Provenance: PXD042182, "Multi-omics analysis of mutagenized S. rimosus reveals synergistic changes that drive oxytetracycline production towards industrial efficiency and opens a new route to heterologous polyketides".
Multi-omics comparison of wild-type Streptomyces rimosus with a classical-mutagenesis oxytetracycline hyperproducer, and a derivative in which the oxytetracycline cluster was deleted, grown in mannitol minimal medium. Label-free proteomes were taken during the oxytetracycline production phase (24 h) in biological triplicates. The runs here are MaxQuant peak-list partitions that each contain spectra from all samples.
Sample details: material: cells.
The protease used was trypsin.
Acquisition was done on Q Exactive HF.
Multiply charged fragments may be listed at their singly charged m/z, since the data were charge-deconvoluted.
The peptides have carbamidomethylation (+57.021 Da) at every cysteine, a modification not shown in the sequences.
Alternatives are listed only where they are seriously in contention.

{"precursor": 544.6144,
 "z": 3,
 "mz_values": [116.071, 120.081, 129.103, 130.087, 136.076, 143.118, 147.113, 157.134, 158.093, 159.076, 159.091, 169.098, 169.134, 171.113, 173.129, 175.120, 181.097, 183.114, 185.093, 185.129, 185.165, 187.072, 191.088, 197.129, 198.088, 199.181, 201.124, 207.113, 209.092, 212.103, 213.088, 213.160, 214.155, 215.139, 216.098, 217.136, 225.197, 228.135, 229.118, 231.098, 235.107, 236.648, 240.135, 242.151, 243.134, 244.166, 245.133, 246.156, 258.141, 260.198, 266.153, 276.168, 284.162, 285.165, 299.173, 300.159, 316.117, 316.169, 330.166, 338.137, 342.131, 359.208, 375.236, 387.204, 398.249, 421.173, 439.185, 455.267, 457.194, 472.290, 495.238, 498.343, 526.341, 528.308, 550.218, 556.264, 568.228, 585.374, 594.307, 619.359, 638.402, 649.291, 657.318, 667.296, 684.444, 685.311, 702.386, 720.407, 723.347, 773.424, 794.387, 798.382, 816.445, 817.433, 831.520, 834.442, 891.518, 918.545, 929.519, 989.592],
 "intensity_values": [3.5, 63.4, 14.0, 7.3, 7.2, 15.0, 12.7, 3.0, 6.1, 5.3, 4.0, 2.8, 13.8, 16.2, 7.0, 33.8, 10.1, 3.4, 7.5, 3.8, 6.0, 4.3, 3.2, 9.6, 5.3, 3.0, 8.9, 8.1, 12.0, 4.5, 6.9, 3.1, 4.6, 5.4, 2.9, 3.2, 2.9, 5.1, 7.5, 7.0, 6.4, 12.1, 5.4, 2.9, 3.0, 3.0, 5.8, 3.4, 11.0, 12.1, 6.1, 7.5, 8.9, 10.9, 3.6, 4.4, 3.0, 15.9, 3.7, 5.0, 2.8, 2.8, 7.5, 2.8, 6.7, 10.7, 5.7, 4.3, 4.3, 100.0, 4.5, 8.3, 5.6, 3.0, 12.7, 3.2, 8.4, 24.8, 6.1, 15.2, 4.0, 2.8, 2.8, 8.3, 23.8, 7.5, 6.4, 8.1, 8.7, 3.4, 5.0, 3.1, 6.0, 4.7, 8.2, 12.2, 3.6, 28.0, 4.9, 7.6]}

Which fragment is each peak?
[(175.120, "y1 +R"), (276.168, "y2 +T"), (375.236, "y3 +V"), (472.290, "y4 +P"), (236.648, "y4 2+"), (619.359, "y5 +F"), (720.407, "y6 +T"), (834.442, "y7 +N"), (457.194, "b4"), (685.311, "b6 +EV"), (158.093, "y1-NH3"), (455.267, "y4-NH3"), (228.135, "y4-NH3 2+"), (816.445, "y7-H2O"), (929.519, "y8-H2O"), (209.092, "b2-H2O"), (338.137, "b3-H2O"), (439.185, "b4-H2O"), (568.228, "b5-H2O"), (667.296, "b6-H2O"), (330.166, "TEV internal"), (556.264, "PETEV internal"), (120.081, "imm(F)")]

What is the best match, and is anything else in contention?
EPETEVLNTFPVTR
Assignment confidence: firm, 99%
Not ruled out: -